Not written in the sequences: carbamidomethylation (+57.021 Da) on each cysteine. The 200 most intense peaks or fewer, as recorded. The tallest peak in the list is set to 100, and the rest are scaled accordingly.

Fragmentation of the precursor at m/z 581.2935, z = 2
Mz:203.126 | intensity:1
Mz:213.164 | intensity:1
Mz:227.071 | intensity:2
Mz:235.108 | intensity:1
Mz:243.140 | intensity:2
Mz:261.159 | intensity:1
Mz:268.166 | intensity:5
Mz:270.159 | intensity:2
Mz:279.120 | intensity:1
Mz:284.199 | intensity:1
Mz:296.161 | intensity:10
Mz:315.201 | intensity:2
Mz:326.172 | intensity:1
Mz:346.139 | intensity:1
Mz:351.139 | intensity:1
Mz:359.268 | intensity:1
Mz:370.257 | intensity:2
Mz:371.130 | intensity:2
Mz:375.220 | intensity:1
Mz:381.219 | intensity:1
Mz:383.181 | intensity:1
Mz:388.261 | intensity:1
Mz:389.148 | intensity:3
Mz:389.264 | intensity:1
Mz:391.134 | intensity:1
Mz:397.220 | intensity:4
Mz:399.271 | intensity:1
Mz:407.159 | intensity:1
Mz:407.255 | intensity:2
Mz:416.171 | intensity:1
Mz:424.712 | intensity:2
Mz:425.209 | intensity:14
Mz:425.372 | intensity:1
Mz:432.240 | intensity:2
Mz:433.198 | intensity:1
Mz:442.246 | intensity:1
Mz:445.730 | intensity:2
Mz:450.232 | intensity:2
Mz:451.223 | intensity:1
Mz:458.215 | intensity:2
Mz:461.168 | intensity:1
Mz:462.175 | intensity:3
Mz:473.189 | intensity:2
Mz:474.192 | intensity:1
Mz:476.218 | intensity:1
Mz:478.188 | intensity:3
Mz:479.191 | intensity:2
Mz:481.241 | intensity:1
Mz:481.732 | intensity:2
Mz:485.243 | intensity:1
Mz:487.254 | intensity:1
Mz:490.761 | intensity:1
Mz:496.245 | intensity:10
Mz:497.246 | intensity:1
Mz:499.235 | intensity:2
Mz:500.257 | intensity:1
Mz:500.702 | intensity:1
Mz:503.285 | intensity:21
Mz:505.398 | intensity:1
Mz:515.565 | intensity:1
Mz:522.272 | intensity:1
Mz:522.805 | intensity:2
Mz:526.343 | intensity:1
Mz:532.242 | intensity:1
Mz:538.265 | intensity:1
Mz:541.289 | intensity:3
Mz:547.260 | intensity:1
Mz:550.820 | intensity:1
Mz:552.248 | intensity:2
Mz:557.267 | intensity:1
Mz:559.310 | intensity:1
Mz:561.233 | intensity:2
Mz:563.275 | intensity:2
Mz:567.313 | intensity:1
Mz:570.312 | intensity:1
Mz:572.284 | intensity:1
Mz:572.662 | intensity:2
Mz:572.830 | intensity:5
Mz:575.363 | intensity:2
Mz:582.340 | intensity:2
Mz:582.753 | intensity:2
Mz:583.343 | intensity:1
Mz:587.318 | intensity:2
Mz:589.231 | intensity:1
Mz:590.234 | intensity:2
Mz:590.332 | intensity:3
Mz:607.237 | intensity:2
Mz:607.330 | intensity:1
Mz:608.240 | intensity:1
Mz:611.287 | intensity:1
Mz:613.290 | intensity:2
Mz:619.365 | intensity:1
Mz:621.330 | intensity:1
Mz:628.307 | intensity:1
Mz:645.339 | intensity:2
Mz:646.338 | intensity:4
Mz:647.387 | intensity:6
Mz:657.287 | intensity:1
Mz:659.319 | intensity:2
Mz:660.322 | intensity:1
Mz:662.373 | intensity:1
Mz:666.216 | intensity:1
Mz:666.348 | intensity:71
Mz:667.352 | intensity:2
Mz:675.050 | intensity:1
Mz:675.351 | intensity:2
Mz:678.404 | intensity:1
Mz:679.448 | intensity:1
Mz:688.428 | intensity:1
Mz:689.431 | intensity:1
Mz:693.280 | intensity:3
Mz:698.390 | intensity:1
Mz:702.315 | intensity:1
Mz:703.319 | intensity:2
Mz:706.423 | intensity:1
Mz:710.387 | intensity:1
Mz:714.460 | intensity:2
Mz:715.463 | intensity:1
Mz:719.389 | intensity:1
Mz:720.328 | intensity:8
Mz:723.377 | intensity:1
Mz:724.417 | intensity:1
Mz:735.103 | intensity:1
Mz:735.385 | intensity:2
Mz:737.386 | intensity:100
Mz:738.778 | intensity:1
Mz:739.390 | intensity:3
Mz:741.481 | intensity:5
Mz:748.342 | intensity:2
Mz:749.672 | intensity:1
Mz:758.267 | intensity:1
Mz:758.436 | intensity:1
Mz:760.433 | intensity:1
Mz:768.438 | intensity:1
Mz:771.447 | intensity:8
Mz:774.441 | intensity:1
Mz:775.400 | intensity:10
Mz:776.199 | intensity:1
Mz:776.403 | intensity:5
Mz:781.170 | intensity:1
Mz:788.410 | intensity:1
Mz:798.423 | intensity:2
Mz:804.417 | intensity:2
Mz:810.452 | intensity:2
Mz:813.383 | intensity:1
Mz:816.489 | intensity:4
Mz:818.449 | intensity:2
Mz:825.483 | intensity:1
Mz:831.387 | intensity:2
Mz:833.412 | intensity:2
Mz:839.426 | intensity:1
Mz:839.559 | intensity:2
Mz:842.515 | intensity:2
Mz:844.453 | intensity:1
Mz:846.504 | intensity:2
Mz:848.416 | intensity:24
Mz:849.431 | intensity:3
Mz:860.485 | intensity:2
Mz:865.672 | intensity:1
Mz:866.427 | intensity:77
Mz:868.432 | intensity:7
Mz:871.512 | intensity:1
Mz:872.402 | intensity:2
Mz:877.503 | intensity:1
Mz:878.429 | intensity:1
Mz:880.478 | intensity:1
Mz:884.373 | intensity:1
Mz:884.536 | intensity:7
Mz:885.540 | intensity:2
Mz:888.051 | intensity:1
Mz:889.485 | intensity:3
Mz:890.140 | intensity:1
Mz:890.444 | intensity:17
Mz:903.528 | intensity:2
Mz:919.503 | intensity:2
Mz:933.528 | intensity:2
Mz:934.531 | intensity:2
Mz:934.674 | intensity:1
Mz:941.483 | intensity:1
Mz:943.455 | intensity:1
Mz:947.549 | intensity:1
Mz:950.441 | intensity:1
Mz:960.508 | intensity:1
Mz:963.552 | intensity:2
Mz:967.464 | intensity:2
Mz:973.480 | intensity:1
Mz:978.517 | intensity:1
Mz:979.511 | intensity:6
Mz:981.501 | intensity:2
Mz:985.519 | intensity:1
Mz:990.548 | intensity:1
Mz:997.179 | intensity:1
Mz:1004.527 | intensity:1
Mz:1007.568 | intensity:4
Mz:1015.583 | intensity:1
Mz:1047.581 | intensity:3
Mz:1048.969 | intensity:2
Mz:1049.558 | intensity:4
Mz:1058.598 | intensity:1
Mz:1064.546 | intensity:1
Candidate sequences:
1. (pyro)-QAIEAYDQLK | 99%
Chemical formula: C52H80N12O18; Monoisotopic mass: 1160.5714 Da; Precursor error: +0.9 ppm; Intensity explained: 51%; Backbone bonds with an ion: 6 of 9; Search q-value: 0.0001; Precursor neutral mass: 1160.572 Da; Stretches of unproven order: Q1-A2, Q8-K10
Assignments: 235.108 internal AY, 268.166 a3, 296.161 b3, 388.261 y3, 407.159 internal YDQ, 424.712 y7-H2O++, 425.209 b4, 496.245 b5, 497.246 b5 M+1, 503.285 y4, 572.284 parent-H2O++, 666.348 y5, 667.352 y5 M+1, 737.386 y6, 848.416 y7-H2O, 866.427 y7, 884.373 b8-H2O, 979.511 y8

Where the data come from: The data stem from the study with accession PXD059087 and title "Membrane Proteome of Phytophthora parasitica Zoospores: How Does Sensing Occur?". The sample is from Phytophthora nicotianae. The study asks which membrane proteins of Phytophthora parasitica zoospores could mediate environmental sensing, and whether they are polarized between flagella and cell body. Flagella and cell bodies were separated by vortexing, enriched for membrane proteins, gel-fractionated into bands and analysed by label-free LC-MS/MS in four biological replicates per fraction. Conditions of this sample: material: zoospore flagella membrane fraction; time: zoospore stage; medium: V8 liquid medium, then 2% water agar for 7 days, zoospores released in water; extract: membrane-enriched (Mem-PER), SDS-PAGE gel band in-gel tryptic digest. Proteins were subjected to digestion with trypsin. Data were collected on timsTOF Pro.